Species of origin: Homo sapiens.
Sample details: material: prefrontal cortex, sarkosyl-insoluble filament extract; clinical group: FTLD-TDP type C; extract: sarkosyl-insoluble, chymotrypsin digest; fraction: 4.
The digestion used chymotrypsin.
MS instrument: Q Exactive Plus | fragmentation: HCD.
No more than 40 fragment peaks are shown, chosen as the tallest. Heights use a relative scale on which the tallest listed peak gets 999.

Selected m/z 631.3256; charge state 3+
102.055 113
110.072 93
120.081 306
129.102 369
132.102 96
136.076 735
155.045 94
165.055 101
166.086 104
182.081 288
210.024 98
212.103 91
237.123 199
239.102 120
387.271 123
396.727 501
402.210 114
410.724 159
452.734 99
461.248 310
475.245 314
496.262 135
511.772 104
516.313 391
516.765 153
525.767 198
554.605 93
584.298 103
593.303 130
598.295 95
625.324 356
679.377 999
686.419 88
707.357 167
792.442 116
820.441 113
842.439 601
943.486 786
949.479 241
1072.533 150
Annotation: {"y1": 132.102, "y3": 387.271, "y4": 516.313, "y5": 679.377, "y6": 842.439, "y7": 943.486, "y8": 1072.533, "b2": 155.045, "b5": 496.262, "b7": 707.357, "b8": 820.441, "b8²⁺": 410.724, "b9": 949.479, "b9²⁺": 475.245, "b10²⁺": 525.767, "b8-NH3²⁺": 402.210, "b10-H2O²⁺": 516.765, "b11-H2O²⁺": 598.295, "a8": 792.442, "parent-H2O³⁺": 625.324, "internal-PN": 212.103, "imm(E)": 102.055, "imm(Y)": 136.076}
What it could be:
* GN[Ammonia-loss]GKRPNLETYYERVL, probability 65%
* GNGKRPN[Ammonia-loss]LETYYERVL, probability 5%
* other, probability 30%
The doubt is over which residue is modified.